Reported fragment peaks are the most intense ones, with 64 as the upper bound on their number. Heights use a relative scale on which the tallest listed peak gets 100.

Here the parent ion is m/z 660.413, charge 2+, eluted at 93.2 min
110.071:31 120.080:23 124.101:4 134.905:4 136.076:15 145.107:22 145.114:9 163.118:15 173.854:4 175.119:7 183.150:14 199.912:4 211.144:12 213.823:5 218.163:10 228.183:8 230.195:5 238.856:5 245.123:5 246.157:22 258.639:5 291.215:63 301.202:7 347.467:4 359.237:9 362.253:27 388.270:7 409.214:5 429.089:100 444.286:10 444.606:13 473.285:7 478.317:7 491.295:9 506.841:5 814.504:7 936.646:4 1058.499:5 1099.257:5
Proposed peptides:
1) [iTRAQ4plex]-TLFPLIEAK[iTRAQ4plex] [99%]
PTMs: an iTRAQ 4-plex tag on the N-terminus and an iTRAQ 4-plex tag on K9; Molecular formula: C58[13C]6H106N12[15N]2O15; Backbone bonds with an ion: 5 of 8; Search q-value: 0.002; Protein match: X-ray repair cross-complementing protein 5 (XRCC5, P13010); Protein positions: 535-543; Species: Homo sapiens; Neutral mass: 1318.811 Da; Order taken from the database: F3-I6
Marked peaks: 291.215 (y1) | 362.253 (y2) | 491.295 (y3) | 246.157 (b1) | 359.237 (b2) | 473.285 (y3-H2O) | 218.163 (a1) | 478.317 (a3) | 120.080 (imm. F)

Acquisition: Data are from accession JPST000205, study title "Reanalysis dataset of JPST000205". The origin of the sample is Homo sapiens. Sample conditions: strain: HCT116; material: cells; health: colorectal cancer; itraq mix: metastatic clone (116, 117) vs non-metastatic parent clone (114, 115). For digestion, trypsin was used. Which instrument? LTQ Orbitrap Velos.